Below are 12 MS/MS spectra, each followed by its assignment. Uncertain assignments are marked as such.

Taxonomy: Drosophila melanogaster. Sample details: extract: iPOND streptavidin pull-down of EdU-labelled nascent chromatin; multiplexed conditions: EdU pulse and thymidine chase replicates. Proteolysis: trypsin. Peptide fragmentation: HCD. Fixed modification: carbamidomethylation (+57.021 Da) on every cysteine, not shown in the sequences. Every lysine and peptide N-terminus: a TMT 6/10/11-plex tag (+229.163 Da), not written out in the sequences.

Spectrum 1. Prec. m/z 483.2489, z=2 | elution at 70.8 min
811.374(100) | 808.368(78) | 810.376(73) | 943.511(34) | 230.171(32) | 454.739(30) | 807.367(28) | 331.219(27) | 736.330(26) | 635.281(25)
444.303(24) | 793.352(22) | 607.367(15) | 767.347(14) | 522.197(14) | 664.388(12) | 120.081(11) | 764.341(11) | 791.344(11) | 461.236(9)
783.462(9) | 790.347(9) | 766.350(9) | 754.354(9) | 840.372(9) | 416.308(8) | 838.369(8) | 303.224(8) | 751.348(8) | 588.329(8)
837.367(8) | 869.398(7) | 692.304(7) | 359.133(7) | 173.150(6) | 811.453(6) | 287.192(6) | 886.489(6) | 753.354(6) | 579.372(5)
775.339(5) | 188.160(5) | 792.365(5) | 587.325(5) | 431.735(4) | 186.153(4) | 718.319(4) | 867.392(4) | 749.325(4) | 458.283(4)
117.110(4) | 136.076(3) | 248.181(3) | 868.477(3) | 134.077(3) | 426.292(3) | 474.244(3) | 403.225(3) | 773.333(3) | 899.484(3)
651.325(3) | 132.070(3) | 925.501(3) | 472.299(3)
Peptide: no peptide assigned
Precursor neutral mass: 964.483 Da

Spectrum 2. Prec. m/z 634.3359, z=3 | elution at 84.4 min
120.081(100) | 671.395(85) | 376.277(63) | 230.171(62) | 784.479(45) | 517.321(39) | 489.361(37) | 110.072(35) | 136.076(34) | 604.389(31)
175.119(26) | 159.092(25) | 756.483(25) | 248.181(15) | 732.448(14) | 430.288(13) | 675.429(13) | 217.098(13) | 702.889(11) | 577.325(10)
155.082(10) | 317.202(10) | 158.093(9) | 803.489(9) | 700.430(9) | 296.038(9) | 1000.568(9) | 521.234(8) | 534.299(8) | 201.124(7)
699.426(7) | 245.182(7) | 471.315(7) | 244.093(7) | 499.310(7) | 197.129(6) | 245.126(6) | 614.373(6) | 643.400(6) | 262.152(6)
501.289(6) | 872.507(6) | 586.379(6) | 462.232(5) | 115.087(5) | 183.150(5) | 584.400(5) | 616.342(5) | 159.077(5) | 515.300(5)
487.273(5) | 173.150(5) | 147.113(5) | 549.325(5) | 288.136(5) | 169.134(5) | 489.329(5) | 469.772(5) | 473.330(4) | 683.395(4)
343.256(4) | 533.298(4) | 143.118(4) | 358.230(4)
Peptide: no reliable match
Precursor neutral mass: 1899.986 Da

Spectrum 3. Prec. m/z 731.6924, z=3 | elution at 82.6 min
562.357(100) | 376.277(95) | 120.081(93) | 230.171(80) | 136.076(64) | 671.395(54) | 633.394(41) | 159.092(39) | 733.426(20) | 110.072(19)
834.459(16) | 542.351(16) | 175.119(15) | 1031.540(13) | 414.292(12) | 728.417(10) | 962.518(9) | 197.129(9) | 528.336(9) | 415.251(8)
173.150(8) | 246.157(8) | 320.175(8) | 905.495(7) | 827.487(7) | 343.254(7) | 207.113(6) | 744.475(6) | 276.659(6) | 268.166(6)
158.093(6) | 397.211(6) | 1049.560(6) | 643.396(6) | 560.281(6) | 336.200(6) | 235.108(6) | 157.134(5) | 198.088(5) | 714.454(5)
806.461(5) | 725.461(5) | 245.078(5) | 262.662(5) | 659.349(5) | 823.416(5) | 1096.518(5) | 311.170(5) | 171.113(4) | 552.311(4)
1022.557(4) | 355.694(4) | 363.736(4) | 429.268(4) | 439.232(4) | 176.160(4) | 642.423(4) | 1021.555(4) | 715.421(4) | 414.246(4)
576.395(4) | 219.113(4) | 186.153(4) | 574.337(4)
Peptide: ALQEGQEEDGETDGEK (40%)
Precursor neutral mass: 2192.055 Da
Explained peaks:
562.357(100) "none" | 376.277(95) "y1" | 120.081(93) "none" | 230.171(80) "tag ion" | 136.076(64) "none" | 671.395(54) "b4" | 633.394(41) "none" | 159.092(39) "none" | 733.426(20) "none" | 110.072(19) "none"
834.459(16) "none" | 542.351(16) "b3" | 175.119(15) "none" | 1031.540(13) "none" | 414.292(12) "b2" | 728.417(10) "b5" | 962.518(9) "none" | 197.129(9) "none" | 528.336(9) "none" | 415.251(8) "none"
173.150(8) "none" | 246.157(8) "none" | 320.175(8) "none" | 905.495(7) "none" | 827.487(7) "none" | 343.254(7) "none" | 207.113(6) "none" | 744.475(6) "none" | 276.659(6) "none" | 268.166(6) "none"
158.093(6) "none" | 397.211(6) "none" | 1049.560(6) "none" | 643.396(6) "a4" | 560.281(6) "none" | 336.200(6) "none" | 235.108(6) "none" | 157.134(5) "none" | 198.088(5) "none" | 714.454(5) "none"
806.461(5) "none" | 725.461(5) "none" | 245.078(5) "none" | 262.662(5) "none" | 659.349(5) "none" | 823.416(5) "none" | 1096.518(5) "none" | 311.170(5) "none" | 171.113(4) "none" | 552.311(4) "none"
1022.557(4) "none" | 355.694(4) "none" | 363.736(4) "none" | 429.268(4) "none" | 439.232(4) "none" | 176.160(4) "none" | 642.423(4) "none" | 1021.555(4) "none" | 715.421(4) "none" | 414.246(4) "none"
576.395(4) "none" | 219.113(4) "none" | 186.153(4) "none" | 574.337(4) "none"

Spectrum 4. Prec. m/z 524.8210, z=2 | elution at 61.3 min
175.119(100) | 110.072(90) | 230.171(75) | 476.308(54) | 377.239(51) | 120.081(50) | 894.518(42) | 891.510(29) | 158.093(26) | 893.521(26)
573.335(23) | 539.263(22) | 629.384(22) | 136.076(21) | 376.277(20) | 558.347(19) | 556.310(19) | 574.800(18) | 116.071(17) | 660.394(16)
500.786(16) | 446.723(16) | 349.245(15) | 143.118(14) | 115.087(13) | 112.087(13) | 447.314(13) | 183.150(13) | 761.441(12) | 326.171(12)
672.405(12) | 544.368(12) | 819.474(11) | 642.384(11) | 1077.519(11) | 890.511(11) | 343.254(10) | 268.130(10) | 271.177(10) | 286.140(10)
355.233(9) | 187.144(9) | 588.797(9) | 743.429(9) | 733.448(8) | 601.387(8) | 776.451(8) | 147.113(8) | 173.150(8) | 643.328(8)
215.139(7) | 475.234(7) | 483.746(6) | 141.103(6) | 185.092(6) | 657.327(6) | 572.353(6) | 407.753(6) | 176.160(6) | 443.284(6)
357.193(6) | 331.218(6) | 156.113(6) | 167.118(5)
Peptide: FVPSTLR (75%)
Precursor neutral mass: 1047.627 Da
Explained peaks:
175.119(100) "y1" | 110.072(90) "none" | 230.171(75) "tag ion" | 476.308(54) "b2" | 377.239(51) "b1" | 120.081(50) "immonium F" | 894.518(42) "none" | 891.510(29) "none" | 158.093(26) "y1-NH3" | 893.521(26) "none"
573.335(23) "y5" | 539.263(22) "none" | 629.384(22) "none" | 136.076(21) "none" | 376.277(20) "none" | 558.347(19) "none" | 556.310(19) "y5-NH3" | 574.800(18) "none" | 116.071(17) "none" | 660.394(16) "b4"
500.786(16) "none" | 446.723(16) "none" | 349.245(15) "a1" | 143.118(14) "none" | 115.087(13) "none" | 112.087(13) "immonium R-NH3" | 447.314(13) "none" | 183.150(13) "none" | 761.441(12) "b5" | 326.171(12) "none"
672.405(12) "y6" | 544.368(12) "none" | 819.474(11) "none" | 642.384(11) "b4-H2O" | 1077.519(11) "none" | 890.511(11) "none" | 343.254(10) "none" | 268.130(10) "int. PST-H2O" | 271.177(10) "y2-NH3" | 286.140(10) "int. PST"
355.233(9) "none" | 187.144(9) "none" | 588.797(9) "none" | 743.429(9) "b5-H2O" | 733.448(8) "a5" | 601.387(8) "none" | 776.451(8) "none" | 147.113(8) "none" | 173.150(8) "none" | 643.328(8) "none"
215.139(7) "none" | 475.234(7) "none" | 483.746(6) "none" | 141.103(6) "none" | 185.092(6) "none" | 657.327(6) "none" | 572.353(6) "none" | 407.753(6) "none" | 176.160(6) "none" | 443.284(6) "none"
357.193(6) "none" | 331.218(6) "none" | 156.113(6) "none" | 167.118(5) "none"

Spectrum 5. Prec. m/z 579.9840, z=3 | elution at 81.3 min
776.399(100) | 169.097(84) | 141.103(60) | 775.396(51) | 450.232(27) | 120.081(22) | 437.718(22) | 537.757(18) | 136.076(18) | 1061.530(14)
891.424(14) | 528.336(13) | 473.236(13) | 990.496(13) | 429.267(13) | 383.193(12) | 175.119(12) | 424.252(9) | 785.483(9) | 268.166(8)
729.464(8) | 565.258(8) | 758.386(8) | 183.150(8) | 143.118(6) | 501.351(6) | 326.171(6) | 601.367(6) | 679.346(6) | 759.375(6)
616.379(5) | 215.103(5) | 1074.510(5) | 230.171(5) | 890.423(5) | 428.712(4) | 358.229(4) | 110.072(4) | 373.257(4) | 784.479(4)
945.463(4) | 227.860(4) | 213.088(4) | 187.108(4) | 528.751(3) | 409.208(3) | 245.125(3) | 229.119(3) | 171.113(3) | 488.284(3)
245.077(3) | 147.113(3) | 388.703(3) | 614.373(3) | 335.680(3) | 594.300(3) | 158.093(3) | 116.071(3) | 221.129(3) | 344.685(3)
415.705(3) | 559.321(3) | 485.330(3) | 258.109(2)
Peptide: no peptide assigned
Precursor neutral mass: 1736.930 Da

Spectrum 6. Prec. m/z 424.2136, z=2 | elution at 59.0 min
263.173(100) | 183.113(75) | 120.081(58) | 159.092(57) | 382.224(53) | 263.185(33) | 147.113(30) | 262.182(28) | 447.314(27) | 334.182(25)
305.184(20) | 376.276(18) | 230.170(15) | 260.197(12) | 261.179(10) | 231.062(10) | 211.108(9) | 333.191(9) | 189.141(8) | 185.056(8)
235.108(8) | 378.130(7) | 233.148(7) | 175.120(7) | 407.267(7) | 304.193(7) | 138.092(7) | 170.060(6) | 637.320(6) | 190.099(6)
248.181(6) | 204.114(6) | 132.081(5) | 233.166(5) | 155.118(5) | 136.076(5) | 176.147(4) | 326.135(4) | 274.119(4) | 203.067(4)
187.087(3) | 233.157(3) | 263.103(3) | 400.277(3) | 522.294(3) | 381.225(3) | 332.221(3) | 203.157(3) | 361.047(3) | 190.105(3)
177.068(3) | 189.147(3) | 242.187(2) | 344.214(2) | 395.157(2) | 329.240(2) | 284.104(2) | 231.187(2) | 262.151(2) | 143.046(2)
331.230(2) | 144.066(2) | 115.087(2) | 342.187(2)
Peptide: unknown
Precursor neutral mass: 846.413 Da

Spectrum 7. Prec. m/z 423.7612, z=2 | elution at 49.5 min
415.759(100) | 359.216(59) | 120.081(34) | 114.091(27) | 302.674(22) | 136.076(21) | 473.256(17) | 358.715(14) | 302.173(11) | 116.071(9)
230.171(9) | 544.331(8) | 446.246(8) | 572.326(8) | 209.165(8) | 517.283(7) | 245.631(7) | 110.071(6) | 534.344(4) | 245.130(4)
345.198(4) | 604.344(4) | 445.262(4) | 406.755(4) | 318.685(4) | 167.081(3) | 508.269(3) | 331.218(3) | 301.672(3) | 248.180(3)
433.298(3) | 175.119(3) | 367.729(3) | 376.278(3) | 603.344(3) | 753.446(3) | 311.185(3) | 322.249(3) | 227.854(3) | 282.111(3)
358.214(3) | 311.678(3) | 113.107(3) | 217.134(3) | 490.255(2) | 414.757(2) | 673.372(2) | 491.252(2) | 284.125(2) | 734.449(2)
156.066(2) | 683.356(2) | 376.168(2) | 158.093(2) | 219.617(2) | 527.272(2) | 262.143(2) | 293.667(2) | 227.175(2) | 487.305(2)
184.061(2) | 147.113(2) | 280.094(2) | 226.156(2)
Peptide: none found
Precursor neutral mass: 845.508 Da

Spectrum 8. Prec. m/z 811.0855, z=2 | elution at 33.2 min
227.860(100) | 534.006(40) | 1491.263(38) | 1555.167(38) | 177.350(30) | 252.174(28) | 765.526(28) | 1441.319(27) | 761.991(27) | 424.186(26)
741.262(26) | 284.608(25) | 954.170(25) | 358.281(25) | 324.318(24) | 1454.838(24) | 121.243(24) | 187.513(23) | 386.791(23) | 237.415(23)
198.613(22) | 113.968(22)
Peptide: no reliable match
Precursor neutral mass: 1620.156 Da

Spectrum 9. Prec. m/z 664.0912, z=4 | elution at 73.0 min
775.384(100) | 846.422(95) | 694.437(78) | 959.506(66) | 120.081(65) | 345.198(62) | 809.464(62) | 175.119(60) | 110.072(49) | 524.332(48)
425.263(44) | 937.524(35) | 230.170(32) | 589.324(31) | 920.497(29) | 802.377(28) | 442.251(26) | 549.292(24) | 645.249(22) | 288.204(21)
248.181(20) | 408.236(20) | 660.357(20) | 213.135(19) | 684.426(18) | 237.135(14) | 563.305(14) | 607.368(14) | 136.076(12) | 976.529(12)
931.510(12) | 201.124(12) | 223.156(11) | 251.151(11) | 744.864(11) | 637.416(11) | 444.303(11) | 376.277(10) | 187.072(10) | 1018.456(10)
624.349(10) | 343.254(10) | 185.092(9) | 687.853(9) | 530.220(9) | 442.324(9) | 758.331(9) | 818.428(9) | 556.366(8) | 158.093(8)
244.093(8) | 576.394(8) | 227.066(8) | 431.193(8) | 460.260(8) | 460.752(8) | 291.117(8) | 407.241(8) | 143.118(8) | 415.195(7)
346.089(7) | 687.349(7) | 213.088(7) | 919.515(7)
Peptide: not identified
Precursor neutral mass: 2652.336 Da

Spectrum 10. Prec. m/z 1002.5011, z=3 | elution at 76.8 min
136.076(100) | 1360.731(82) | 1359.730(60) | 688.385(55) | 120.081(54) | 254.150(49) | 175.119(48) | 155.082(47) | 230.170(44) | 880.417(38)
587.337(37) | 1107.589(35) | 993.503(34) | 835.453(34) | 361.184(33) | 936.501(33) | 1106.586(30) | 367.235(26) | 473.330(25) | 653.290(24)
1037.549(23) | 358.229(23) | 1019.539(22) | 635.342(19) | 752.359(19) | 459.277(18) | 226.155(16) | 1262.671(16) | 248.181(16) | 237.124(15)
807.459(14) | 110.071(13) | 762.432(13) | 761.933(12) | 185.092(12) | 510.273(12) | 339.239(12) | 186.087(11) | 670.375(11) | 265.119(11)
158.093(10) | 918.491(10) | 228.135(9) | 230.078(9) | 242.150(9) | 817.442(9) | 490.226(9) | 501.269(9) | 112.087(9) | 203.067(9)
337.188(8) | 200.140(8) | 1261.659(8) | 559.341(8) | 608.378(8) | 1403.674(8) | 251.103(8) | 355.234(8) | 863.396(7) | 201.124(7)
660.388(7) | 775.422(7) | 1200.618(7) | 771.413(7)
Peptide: not identified
Precursor neutral mass: 3004.481 Da

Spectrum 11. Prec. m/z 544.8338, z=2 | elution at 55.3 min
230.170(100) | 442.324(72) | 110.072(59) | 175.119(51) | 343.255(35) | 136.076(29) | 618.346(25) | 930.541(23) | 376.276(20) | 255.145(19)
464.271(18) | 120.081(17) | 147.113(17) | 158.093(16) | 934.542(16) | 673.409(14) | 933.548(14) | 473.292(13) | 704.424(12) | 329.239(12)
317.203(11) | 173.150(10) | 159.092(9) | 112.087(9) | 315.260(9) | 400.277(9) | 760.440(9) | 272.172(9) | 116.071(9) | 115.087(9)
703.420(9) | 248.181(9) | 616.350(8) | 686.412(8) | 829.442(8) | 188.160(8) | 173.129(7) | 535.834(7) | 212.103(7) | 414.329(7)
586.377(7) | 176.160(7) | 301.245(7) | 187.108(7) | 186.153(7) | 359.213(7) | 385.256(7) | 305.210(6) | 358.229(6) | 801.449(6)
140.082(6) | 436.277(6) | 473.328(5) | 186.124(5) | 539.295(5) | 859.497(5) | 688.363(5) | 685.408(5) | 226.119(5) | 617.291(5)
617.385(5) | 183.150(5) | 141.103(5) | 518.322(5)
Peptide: SVGLSLQR (75%)
Precursor neutral mass: 1087.653 Da
Explained peaks:
230.170(100) "tag ion" | 442.324(72) "none" | 110.072(59) "none" | 175.119(51) "y1" | 343.255(35) "none" | 136.076(29) "none" | 618.346(25) "none" | 930.541(23) "none" | 376.276(20) "none" | 255.145(19) "none"
464.271(18) "none" | 120.081(17) "none" | 147.113(17) "none" | 158.093(16) "y1-NH3" | 934.542(16) "none" | 673.409(14) "b5" | 933.548(14) "none" | 473.292(13) "b3" | 704.424(12) "none" | 329.239(12) "none"
317.203(11) "b1" | 173.150(10) "none" | 159.092(9) "none" | 112.087(9) "immonium R-NH3" | 315.260(9) "none" | 400.277(9) "none" | 760.440(9) "none" | 272.172(9) "none" | 116.071(9) "none" | 115.087(9) "none"
703.420(9) "none" | 248.181(9) "none" | 616.350(8) "none" | 686.412(8) "none" | 829.442(8) "none" | 188.160(8) "none" | 173.129(7) "none" | 535.834(7) "parent-H2O^2+" | 212.103(7) "none" | 414.329(7) "none"
586.377(7) "b4" | 176.160(7) "none" | 301.245(7) "none" | 187.108(7) "none" | 186.153(7) "none" | 359.213(7) "none" | 385.256(7) "none" | 305.210(6) "none" | 358.229(6) "none" | 801.449(6) "none"
140.082(6) "none" | 436.277(6) "none" | 473.328(5) "none" | 186.124(5) "none" | 539.295(5) "none" | 859.497(5) "none" | 688.363(5) "none" | 685.408(5) "none" | 226.119(5) "none" | 617.291(5) "none"
617.385(5) "none" | 183.150(5) "none" | 141.103(5) "none" | 518.322(5) "none"

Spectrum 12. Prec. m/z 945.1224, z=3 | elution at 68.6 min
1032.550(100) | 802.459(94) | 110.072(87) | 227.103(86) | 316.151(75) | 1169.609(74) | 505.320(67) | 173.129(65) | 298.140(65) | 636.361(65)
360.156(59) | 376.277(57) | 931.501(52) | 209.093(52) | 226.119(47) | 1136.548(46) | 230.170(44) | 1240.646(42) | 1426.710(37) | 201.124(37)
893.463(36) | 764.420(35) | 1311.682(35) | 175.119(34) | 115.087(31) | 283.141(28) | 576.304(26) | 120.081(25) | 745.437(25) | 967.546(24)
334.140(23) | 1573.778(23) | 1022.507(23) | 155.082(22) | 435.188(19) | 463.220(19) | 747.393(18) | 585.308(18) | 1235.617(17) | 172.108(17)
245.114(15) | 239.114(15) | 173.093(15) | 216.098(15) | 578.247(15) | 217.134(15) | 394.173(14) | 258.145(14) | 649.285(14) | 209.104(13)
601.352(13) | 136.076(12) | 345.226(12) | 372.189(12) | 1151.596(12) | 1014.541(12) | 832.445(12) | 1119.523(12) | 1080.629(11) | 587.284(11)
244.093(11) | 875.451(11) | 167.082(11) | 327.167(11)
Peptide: no peptide assigned
Precursor neutral mass: 2832.345 Da